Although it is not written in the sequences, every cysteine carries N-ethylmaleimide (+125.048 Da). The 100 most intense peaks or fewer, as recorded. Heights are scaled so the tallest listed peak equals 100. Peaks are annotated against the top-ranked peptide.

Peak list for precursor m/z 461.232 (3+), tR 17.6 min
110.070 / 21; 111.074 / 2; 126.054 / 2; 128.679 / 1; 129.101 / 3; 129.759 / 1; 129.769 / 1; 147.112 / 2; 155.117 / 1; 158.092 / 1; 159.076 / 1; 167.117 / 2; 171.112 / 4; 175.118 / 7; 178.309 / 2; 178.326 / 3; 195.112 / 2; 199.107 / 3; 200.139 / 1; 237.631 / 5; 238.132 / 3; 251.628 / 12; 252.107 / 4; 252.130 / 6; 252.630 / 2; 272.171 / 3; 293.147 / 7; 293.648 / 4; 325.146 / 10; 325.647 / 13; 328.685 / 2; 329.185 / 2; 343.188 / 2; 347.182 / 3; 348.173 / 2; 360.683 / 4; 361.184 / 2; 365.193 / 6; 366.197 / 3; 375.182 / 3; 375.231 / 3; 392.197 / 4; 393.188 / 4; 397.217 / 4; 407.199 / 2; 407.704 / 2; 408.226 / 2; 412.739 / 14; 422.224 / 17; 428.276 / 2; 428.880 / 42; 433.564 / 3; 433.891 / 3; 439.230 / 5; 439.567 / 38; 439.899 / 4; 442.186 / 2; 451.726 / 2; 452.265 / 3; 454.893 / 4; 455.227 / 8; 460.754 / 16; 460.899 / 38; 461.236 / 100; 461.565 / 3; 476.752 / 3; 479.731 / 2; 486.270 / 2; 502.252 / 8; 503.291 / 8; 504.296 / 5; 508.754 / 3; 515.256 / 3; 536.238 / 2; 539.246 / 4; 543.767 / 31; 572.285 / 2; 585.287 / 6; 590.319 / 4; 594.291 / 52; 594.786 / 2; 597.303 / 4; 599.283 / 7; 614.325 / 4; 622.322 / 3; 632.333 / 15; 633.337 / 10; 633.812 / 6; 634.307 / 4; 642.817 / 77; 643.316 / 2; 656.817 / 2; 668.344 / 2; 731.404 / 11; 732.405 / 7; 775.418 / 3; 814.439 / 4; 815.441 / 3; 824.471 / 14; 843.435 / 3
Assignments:
m/z 158.092: y1-NH3
m/z 159.076: internal-TG
m/z 167.117: a2
m/z 171.112: internal-PT-CO
m/z 175.118: y1
m/z 195.112: b2
m/z 199.107: internal-PT
m/z 272.171: y2
m/z 343.188: y6 2+
m/z 422.224: y8 2+
m/z 428.276: y3
m/z 428.880: y13 3+
m/z 455.227: p-H2O 3+
m/z 479.731: y9 2+
m/z 515.256: y10 2+
m/z 539.246: b6
m/z 543.767: y11 2+
m/z 585.287: y12-H2O 2+
m/z 594.291: y12 2+
m/z 597.303: y5-NH3
m/z 633.812: y13-H2O 2+
m/z 642.817: y13 2+
m/z 643.316: y13 2+ iso1
m/z 668.344: y6-NH3
m/z 843.435: y8
Proposed peptide: PPTGADASAGERPR
P(correct): 99%
Formula: C56H92N20O21
Intensity explained: 36%
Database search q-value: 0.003
Source protein: Eukaryotic translation initiation factor 3 subunit A (TIF32, A0A2T0A436)
Location: 955-968
Taxon: Rhodotorula toruloides
Peptide ends: one end was not made by the enzyme

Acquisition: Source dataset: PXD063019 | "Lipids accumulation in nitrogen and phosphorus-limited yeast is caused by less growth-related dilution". Species in the dataset: Yarrowia lipolytica and Rhodotorula toruloides. Sample details: strain: IFO0880; material: cells; method: label-free data-dependent acquisition, Orbitrap Fusion Lumos. The proteins were cleaved with trypsin. Frag. method: HCD.